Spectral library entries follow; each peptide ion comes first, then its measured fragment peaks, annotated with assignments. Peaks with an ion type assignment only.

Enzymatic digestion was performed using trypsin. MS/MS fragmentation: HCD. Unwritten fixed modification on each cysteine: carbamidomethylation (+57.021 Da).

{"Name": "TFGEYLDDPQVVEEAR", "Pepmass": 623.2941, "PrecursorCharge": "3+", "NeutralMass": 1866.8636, "productMz": [158.0920,159.0760,173.0923,175.1187,187.0721,200.1389,201.0869,201.1236,205.0968,221.1283,226.1188,228.1340,229.1184,246.1560,249.1231,306.1453,325.1869,334.1417,350.1340,375.1990,435.1902,455.7379,464.2483,504.2378,507.2065,570.2526,580.2416,598.2516,603.3110,702.3795,711.3372,813.4141,830.4424,923.3886,927.4814,941.3924,1157.5359], "rel_int": [5,4,5,21,6,7,5,7,5,52,35,5,16,25,13,5,7,5,7,26,6,15,9,58,5,4,6,8,100,65,7,19,8,8,31,19,5], "label": ["y1-NH3","int GE-CO","int EA-CO","y1","int GE","int QV-CO","int EA","int LD-CO","int FG","a2","int PQ","int QV","int LD","y2","b2","b3","int PQV","int FGE","int GEY","y3","b4","y8-NH3^2+","y8^2+","y4","int YLDD","a5","b5-H2O","b5","y5","y6","b6","y7-NH3","y7","b8-H2O","y8","b8","y10"]}
How sure: confident, 99%

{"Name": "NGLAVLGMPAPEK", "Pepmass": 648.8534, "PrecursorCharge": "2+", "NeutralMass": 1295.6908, "productMz": [144.0763,147.1127,157.1334,169.0965,171.1124,172.0715,185.1281,189.0689,199.1078,227.1021,242.1499,257.1604,258.1445,267.1453,268.1286,285.1553,339.1659,341.2176,355.1962,356.1927,373.2075,395.1923,438.2348,444.2478,455.2626,541.2968,672.3371,729.3597,842.4423,941.5089,1012.5444], "rel_int": [10,20,10,3,4,47,4,4,8,18,7,17,4,6,18,89,16,4,9,43,100,4,9,9,8,82,12,67,58,31,45], "label": ["a2","y1","int LA-CO","int PA","int GL","b2","int LA","int GM","int PE-CO","int PE","int GLA","a3","y2-H2O","b3-H2O","b3-NH3","b3","b4-NH3","int GLAV","y3-H2O","b4","y3","int PAPE","b5-NH3","y4","b5","y5","y6","y7","y8","y9","y10"]}
How sure: confident, 99%